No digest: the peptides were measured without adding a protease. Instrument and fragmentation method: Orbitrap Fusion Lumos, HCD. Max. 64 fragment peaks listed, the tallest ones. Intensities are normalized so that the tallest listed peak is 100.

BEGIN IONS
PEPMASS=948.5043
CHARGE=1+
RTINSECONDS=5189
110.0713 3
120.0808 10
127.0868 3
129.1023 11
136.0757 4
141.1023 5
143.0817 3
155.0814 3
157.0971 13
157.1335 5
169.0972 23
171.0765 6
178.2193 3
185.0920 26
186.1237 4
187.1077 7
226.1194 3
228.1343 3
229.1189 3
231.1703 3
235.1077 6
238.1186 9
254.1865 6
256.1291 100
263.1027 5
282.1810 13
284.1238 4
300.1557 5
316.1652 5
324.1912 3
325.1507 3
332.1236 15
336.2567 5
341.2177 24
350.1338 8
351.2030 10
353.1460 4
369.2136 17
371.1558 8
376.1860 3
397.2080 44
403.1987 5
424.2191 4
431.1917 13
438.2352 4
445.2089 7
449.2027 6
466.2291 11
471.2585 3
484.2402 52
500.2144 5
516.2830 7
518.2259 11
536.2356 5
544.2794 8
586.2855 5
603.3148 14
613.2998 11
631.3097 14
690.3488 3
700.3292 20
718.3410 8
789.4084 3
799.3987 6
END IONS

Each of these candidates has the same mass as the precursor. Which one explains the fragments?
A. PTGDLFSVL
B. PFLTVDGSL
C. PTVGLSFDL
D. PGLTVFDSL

Answer: A

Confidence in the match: 0.98
Identified fragments: y(2) at 231.1703, b(3) at 256.1291, b(4) at 371.1558, b(5) at 484.2402, b(6) at 631.3097, b(7) at 718.3410, b(4)-H2O at 353.1460, b(5)-H2O at 466.2291, b(6)-H2O at 613.2998, b(7)-H2O at 700.3292, b(8)-H2O at 799.3987, a(3) at 228.1343, a(6) at 603.3148, a(7) at 690.3488, internal-DLF at 376.1860, Imm-F at 120.0808